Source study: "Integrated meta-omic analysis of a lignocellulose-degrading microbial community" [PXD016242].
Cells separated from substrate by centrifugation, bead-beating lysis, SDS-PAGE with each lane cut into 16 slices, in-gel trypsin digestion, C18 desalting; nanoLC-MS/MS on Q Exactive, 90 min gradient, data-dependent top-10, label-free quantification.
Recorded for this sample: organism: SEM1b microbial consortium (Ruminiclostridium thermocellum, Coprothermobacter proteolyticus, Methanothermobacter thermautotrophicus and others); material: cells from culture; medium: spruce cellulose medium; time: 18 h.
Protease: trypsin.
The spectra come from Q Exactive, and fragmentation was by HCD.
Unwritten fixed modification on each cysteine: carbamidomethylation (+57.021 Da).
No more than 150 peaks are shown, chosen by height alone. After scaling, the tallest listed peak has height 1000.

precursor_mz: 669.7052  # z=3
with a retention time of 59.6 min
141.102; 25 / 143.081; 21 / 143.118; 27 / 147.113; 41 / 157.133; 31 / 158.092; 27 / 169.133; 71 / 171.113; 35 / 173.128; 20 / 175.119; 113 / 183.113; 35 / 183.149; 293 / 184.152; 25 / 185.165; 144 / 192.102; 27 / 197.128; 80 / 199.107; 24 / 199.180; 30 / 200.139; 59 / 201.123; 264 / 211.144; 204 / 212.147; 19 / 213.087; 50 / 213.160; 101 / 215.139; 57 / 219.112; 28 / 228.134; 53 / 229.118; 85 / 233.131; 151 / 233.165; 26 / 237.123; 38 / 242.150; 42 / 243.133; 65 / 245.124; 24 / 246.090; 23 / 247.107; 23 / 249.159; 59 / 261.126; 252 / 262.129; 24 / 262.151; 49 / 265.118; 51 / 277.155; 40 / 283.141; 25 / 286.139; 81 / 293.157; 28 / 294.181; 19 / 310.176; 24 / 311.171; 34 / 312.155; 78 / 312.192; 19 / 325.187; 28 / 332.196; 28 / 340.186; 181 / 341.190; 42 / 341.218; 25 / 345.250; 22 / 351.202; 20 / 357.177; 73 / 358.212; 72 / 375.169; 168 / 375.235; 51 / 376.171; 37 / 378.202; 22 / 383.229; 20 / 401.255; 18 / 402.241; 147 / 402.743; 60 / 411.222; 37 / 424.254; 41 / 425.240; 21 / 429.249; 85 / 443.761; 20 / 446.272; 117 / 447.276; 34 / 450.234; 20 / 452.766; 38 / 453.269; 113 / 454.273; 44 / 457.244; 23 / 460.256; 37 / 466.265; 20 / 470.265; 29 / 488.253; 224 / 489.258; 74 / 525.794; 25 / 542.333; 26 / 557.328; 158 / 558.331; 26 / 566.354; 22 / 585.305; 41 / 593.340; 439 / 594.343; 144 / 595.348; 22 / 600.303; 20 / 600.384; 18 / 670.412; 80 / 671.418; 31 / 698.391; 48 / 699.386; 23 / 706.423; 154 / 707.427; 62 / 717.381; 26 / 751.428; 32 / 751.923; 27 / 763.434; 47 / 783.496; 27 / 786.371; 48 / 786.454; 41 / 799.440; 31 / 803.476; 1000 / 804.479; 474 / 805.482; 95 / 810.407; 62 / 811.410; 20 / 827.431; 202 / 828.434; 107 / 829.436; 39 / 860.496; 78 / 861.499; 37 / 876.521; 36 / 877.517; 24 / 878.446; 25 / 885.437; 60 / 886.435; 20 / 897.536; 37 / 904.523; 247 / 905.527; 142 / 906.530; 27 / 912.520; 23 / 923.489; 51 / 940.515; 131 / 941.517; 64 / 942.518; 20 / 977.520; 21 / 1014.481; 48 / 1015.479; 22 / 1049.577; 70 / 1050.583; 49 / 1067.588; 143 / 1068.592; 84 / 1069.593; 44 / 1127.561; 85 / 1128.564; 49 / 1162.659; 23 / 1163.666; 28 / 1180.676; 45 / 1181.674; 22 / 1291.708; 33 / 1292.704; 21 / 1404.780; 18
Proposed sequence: M[+15.9949]LNLPLELYTPIFAISR, probability 99%
Modified residues: oxidation on M1
Monoisotopic mass: 2006.0911 Da
Precursor error: +1.3 ppm
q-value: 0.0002
Protein: Citrate synthase (Cthe_3027, A3DJU4)
Taxon: Acetivibrio thermocellus
Residues whose order the peaks leave open: M1-L2
Interpreted peaks: 175.119 = y1; 262.151 = y2; 375.235 = y3; 446.272 = y4; 593.340 = y5; 706.423 = y6; 803.476 = y7; 402.241 = y7++; 904.523 = y8; 452.766 = y8++; 1067.588 = y9; 1180.676 = y10; 261.126 = b2; 375.169 = b3; 488.253 = b4; 585.305 = b5; 698.391 = b6; 827.431 = b7; 940.515 = b8; 158.092 = y1-NH3; 245.124 = y2-NH3; 358.212 = y3-NH3; 429.249 = y4-NH3; 786.454 = y7-NH3; 443.761 = y8-H2O++; 1049.577 = y9-H2O; 1162.659 = y10-H2O; 1291.708 = y11-H2O; 1404.780 = y12-H2O; 751.428 = y13-H2O++; 197.128 = b2-CH4SO; 311.171 = b3-CH4SO; 424.254 = b4-CH4SO; 763.434 = b7-CH4SO; 810.407 = b7-NH3; 876.521 = b8-CH4SO; 923.489 = b8-NH3; 233.131 = a2; 460.256 = a4; 799.440 = a7; 912.520 = a8; 171.113 = internal TP-CO; 173.128 = internal IS-CO; 183.113 = internal IS-H2O; 183.149 = internal LP-CO; 199.107 = internal TP; 200.139 = internal LN-CO; 201.123 = internal IS; 211.144 = internal LP; 215.139 = internal LE-CO; 219.112 = internal FA; 228.134 = internal LN; 237.123 = internal YT-CO; 243.133 = internal LE; 247.107 = internal YT-H2O; 249.159 = internal LY-CO; 265.118 = internal YT; 277.155 = internal LY; 294.181 = internal TPI-H2O; 312.192 = internal TPI; 325.187 = internal NLP; 332.196 = internal IFA; 340.186 = internal PLE; 341.218 = internal LNL; 378.202 = internal LYT; 453.269 = internal LPLE; 542.333 = internal PIFAI; 717.381 = internal PLELYT; 184.152 = internal LP-CO isotope; 212.147 = internal LP isotope; 262.129 = b2 isotope; 341.190 = internal PLE isotope; 376.171 = b3 isotope; 402.743 = y7++ isotope; 447.276 = y4 isotope; 454.273 = internal LPLE isotope; 489.258 = b4 isotope; 594.343 = y5 isotope; 595.348 = y5 2nd isotope; 707.427 = y6 isotope; 804.479 = y7 isotope; 805.482 = y7 2nd isotope; 811.410 = b7-NH3 isotope; 828.434 = b7 isotope; 829.436 = b7 2nd isotope; 877.517 = b8-CH4SO isotope; 905.527 = y8 isotope; 906.530 = y8 2nd isotope; 941.517 = b8 isotope; 942.518 = b8 2nd isotope; 1050.583 = y9-H2O isotope; 1068.592 = y9 isotope; 1069.593 = y9 2nd isotope; 1163.666 = y10-H2O isotope; 1181.674 = y10 isotope; 1292.704 = y11-H2O isotope